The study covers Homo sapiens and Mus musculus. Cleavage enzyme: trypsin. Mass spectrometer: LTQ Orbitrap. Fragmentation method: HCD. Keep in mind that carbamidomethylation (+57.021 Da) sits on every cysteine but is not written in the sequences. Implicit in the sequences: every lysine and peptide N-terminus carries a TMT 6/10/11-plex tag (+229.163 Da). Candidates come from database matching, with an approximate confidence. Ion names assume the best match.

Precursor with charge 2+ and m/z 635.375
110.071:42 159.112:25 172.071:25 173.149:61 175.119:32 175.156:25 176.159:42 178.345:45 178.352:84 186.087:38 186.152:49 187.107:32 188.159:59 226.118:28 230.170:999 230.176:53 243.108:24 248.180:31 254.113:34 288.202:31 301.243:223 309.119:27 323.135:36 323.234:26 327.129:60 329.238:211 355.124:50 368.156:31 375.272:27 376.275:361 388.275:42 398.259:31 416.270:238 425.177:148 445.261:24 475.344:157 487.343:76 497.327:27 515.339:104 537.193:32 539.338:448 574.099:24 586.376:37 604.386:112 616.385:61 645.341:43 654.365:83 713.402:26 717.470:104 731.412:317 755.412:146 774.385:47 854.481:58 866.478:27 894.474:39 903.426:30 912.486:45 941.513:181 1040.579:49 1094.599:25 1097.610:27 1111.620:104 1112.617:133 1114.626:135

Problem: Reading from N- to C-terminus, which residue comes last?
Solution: Lysine, K.

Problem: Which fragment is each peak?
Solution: y1 = 376.275, y2 = 539.338, y3 = 654.365, y4 = 755.412, y5 = 854.481, y6 = 941.513, b1 = 329.238, b2 = 416.270, b3 = 515.339, b4 = 616.385, b5 = 731.412, b6 = 894.474, b2-H2O = 398.259, b3-H2O = 497.327, b5-H2O = 713.402, a1 = 301.243, a2 = 388.275, a3 = 487.343, a6 = 866.478, int. SV-CO = 159.112, int. SV = 187.107, tag ion = 230.170

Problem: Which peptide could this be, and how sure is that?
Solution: VSVTDYK
Match confidence: 0.99

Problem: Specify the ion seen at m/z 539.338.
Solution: Peak at m/z 539.338, assigned y2: the last 2 residues (YK), charge 1+.

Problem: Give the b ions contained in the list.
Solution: b1, b2, b3, b4, b5 and b6.

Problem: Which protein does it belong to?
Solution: Adenylyltransferase and sulfurtransferase MOCS3 (MOCS3, O95396, Homo sapiens), residues 336 to 342.

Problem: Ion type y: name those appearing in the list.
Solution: y1, y2, y3, y4, y5 and y6.